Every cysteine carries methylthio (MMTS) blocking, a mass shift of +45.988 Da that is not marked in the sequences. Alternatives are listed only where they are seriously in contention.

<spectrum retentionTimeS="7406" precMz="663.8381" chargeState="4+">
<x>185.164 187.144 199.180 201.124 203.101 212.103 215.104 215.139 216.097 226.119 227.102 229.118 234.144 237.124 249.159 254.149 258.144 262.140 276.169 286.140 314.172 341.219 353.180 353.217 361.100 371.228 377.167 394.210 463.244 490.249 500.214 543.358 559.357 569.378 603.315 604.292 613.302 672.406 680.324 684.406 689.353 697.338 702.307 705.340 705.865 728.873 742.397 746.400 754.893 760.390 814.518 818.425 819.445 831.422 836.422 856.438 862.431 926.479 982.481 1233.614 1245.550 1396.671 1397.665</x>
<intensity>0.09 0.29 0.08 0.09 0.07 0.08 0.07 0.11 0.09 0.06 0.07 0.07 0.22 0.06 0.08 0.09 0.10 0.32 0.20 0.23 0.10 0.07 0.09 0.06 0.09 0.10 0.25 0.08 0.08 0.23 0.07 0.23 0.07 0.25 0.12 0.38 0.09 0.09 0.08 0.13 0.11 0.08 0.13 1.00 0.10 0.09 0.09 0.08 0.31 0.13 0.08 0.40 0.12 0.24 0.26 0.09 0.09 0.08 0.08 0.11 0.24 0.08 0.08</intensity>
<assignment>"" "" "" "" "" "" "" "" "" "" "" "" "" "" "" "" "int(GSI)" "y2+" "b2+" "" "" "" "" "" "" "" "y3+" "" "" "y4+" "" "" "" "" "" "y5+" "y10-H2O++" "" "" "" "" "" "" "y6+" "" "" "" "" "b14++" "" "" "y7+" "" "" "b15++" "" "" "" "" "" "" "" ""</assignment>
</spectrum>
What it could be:
1. FKPQGSIEHLQSGVYYLTNIDDK, very likely
Calculated mass: 2651.3231 Da | Protein's organism: Saccharomyces cerevisiae | Measured neutral mass: 2651.323 Da

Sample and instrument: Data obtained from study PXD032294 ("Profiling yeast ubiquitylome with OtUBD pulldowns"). Organism: Saccharomyces cerevisiae. Sample details: material: whole cell lysate, affinity pulldown eluate; medium: YPD; time: mid-exponential phase. The proteins were cleaved with trypsin. Spectra from Q Exactive.